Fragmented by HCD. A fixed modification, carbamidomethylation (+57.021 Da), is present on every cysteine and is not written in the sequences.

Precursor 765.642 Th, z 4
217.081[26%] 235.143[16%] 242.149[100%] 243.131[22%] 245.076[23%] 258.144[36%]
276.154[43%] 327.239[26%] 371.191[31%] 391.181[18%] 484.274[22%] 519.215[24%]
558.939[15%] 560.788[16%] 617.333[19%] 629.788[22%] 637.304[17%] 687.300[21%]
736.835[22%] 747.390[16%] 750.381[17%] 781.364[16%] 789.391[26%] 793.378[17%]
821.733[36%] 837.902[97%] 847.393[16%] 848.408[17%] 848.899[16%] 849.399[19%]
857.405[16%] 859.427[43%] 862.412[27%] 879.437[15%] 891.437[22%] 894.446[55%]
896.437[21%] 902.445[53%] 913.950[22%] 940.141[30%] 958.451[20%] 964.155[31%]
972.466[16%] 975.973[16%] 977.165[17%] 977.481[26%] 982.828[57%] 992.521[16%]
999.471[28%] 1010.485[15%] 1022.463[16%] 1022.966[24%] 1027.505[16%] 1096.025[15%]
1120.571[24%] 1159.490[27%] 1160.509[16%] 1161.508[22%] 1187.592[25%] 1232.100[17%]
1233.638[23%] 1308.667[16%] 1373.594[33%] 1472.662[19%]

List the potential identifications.
- IGALELSANHNILQIVDVCHDVEKDEK | 99%

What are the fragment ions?
276.154 y2+ +EK; 391.181 y3+ +D; 747.390 y6+ +VEK; 862.412 y7+ +D; 999.471 y8+ +H; 1159.490 y9+ +C; 629.788 y10++ +V; 1373.594 y11+ +D; 687.300 y11++; 1472.662 y12+ +V; 736.835 y12++; 793.378 y13++ +I; 857.405 y14++ +Q; 913.950 y15++ +L; 1027.505 y17++ +NI; 1232.100 y21++; 821.733 y21+++; 859.427 y22+++ +L; 902.445 y23+++ +E; 940.141 y24+++ +L; 982.828 y26+++ +GA; 242.149 b3+ +IGA; 484.274 b5+ +LE; 1120.571 b11+; 560.788 b11++; 617.333 b12++ +I; 258.144 y2-H2O+; 848.408 y14-H2O++; 848.899 y14-NH3++; 217.081 internal DE-CO; 243.131 internal LE; 245.076 internal DE; 371.191 internal GALE; 849.399 y14-NH3++ M+1

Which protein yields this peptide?
Probable ATP-dependent RNA helicase DDX5 (DDX5, P17844), residues 302 to 328.

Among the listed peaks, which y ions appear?
y2, y3, y6, y7, y8, y9, y10, y11, y12, y13, y14, y15, y17, y21, y22, y23, y24 and y26.